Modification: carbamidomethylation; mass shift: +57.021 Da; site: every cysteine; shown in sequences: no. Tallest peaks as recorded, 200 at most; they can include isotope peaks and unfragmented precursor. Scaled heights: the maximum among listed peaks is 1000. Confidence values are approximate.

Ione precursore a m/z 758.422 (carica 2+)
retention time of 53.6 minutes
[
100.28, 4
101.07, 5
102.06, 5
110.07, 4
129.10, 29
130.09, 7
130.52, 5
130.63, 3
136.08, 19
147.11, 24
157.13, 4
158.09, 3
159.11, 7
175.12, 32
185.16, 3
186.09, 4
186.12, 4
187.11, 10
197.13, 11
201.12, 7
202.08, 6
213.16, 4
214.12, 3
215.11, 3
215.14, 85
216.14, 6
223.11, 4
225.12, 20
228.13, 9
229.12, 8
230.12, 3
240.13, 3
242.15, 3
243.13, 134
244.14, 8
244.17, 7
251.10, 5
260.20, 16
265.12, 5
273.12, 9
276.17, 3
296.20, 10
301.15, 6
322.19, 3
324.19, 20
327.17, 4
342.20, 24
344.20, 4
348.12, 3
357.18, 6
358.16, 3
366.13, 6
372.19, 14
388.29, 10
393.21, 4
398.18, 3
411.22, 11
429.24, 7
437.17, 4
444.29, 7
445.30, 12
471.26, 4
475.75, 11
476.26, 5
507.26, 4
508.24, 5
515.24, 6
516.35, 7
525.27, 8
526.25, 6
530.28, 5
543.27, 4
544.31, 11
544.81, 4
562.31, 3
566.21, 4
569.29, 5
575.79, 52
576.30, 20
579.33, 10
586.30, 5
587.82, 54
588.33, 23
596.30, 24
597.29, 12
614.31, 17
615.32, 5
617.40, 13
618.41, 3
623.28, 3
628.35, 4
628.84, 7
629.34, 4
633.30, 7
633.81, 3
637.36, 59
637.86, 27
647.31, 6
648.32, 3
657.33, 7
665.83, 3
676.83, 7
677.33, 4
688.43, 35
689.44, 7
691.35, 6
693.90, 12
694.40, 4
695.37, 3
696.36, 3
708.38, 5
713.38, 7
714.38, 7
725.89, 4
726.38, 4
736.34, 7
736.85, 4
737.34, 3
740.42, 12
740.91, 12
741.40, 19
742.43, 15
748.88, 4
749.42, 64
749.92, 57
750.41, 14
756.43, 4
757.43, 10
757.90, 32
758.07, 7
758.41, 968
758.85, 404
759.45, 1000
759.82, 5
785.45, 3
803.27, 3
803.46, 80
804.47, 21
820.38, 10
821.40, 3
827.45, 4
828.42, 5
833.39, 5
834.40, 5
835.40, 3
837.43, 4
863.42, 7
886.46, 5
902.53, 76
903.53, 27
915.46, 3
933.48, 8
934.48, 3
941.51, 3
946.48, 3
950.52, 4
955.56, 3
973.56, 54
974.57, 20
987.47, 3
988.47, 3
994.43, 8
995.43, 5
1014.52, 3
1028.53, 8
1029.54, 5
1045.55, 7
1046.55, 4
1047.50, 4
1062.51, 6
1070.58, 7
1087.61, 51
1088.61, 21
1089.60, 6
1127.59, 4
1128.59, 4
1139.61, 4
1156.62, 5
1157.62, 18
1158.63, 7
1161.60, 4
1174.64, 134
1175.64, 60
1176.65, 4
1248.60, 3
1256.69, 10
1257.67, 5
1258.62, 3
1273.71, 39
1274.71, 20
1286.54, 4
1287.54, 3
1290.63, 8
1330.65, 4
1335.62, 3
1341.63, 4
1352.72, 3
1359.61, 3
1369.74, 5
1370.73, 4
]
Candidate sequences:
1. ELVSNAVDATQKLK (99%)
Modifications: none; Molecular formula: C65H114N18O23; Explained intensity: 34%; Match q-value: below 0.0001; Measured neutral mass: 1514.829 Da; Order not fixed by the main ion series: none
Identified fragments:
101.07,Imm-Q
102.06,a1
129.10,y1-H2O
130.09,y1-NH3
147.11,y1
158.09,internal-NA-CO
159.11,internal-VS-CO
185.16,internal-LV-CO
186.09,internal-NA
187.11,internal-VS
202.08,internal-SN
213.16,internal-LV
215.14,a2
216.14,a2 M+1
225.12,b2-H2O
243.13,b2
244.14,b2 M+1
260.20,y2
273.12,internal-SNA
301.15,internal-VSN
324.19,b3-H2O
342.20,b3
372.19,internal-VSNA
388.29,y3
411.22,b4-H2O
429.24,b4
516.35,y4
525.27,b5-H2O
526.25,b5-NH3
543.27,b5
544.31,y10²⁺
544.81,y10²⁺ M+1
587.82,y11²⁺
588.33,y11²⁺ M+1
596.30,b6-H2O
597.29,b6-NH3
614.31,b6
615.32,b6 M+1
617.40,y5
628.35,y12-H2O²⁺
628.84,y12-NH3²⁺
637.36,y12²⁺
637.86,y12²⁺ M+1
688.43,y6
689.44,y6 M+1
693.90,y13²⁺
694.40,y13²⁺ M+1
695.37,b7-H2O
713.38,b7
749.42,p-H2O²⁺
749.92,p-H2O²⁺ M+1
785.45,y7-H2O
803.46,y7
804.47,y7 M+1
902.53,y8
903.53,y8 M+1
955.56,y9-H2O
973.56,y9
974.57,y9 M+1
1070.58,y10-NH3
1087.61,y10
1088.61,y10 M+1
1156.62,y11-H2O
1157.62,y11-NH3
1158.63,y11-NH3 M+1
1174.64,y11
1175.64,y11 M+1
1176.65,y11 M+2
1256.69,y12-NH3
1273.71,y12
1274.71,y12 M+1
1352.72,b13-NH3
1369.74,b13
1370.73,b13 M+1
Likely also present: VQEFQQQADSLPK (2+, m/z 759.38): b2 228.13, y2 244.17, b3 357.18, y7 758.41, y8 886.46, y9 1014.52, y10 1161.60, y11 1290.63

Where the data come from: The enzyme used for digestion was trypsin. Which instrument and fragmentation? Orbitrap Exploris 480 and HCD.